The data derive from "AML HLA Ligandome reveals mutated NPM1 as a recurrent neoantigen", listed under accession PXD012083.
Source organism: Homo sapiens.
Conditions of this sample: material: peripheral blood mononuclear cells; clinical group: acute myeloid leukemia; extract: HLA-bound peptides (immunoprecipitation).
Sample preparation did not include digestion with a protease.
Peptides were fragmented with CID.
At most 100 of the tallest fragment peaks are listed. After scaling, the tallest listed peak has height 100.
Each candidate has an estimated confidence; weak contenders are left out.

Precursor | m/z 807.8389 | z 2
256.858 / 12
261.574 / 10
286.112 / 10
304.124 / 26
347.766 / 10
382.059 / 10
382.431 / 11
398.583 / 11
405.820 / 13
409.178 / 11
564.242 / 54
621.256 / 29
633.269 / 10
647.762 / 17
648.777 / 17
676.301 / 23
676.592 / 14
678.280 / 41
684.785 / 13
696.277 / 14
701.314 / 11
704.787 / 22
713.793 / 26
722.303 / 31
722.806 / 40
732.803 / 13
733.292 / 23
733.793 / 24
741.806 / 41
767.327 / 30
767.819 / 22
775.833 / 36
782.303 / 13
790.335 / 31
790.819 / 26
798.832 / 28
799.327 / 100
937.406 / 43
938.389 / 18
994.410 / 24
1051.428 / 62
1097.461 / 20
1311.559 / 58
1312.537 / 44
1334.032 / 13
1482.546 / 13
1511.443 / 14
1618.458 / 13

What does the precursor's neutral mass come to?
Computed: 1613.663 Da. Method: (m/z − 1.00728) × 2.

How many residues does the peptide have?
17 residues in total.

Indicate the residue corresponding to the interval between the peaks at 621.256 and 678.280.
The gap amounts to 57.024; the matching residue is glycine (G) at residue mass 57.021.

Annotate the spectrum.
y(4)-H2O = 286.112, y(4) = 304.124, y(6) = 564.242, y(7) = 621.256, b(13)-NH3 2+ = 647.762, y(14) 2+ = 648.777, b(7) = 676.301, y(8) = 678.280, b(14) 2+ = 684.785, b(15)-NH3 2+ = 704.787, y(15)-NH3 2+ = 713.793, y(15) 2+ = 722.303, y(15) 2+ isotope = 722.806, b(16)-H2O 2+ = 732.803, b(16)-NH3 2+ = 733.292, b(16)-NH3 2+ isotope = 733.793, b(16) 2+ = 741.806, prec-CH4SO 2+ = 775.833, prec-H2O 2+ = 798.832, prec-NH3 2+ = 799.327, b(9) = 937.406, b(10) = 994.410, b(11) = 1051.428, b(13) = 1311.559

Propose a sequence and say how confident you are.
GNFGGSRNM[Oxidation]GGPYGGGN
Reliability: near certain

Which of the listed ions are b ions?
b7, b9, b10, b11, b13, b14 and b16.

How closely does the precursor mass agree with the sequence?
Theoretical m/z = 807.8393, thus error = -0.5 ppm.

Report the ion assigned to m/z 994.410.
That's b(10) at m/z 994.410, in other words the first 10 residues (GNFGGSRNMG), charge 1+.